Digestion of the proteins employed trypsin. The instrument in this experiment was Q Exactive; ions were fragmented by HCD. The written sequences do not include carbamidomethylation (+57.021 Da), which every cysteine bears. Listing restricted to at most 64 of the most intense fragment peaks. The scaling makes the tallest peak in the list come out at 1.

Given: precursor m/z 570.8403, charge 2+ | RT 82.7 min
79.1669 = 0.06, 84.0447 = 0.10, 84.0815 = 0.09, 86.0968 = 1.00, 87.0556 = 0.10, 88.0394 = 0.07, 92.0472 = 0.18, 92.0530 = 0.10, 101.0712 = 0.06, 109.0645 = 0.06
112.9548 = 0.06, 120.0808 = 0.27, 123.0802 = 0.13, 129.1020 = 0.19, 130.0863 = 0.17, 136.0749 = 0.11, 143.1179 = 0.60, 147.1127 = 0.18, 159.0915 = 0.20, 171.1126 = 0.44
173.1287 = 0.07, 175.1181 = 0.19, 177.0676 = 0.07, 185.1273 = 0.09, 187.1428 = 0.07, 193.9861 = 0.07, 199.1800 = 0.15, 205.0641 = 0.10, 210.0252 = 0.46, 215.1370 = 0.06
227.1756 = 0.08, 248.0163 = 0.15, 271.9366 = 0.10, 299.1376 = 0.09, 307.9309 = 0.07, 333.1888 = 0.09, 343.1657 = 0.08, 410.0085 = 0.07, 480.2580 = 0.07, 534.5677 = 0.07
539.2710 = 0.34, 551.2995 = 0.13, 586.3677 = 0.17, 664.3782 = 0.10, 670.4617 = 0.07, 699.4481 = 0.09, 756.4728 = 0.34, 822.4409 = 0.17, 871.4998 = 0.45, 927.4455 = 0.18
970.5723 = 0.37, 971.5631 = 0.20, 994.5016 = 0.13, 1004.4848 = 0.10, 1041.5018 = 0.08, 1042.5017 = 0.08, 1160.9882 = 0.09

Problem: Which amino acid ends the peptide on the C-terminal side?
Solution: R, that is, arginine.

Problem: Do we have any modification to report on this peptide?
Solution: No modification to report.

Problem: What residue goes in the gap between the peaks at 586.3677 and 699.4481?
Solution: That is a gap of 113.0804, so it matches leucine or isoleucine (L/I) (residue mass 113.0841).

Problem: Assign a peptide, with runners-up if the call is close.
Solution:
#1 AVVDGLNIAIR (near certain, 99%)

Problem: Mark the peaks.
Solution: immonium L/I at 86.0968, immonium N at 87.0556, immonium D at 88.0394, a2 at 143.1179, b2 at 171.1126, y1 at 175.1181, y5 at 586.3677, y6 at 699.4481, y7 at 756.4728, y8 at 871.4998, y9 at 970.5723

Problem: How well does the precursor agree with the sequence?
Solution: The calculated m/z is 570.8404, so the error is -0.2 ppm.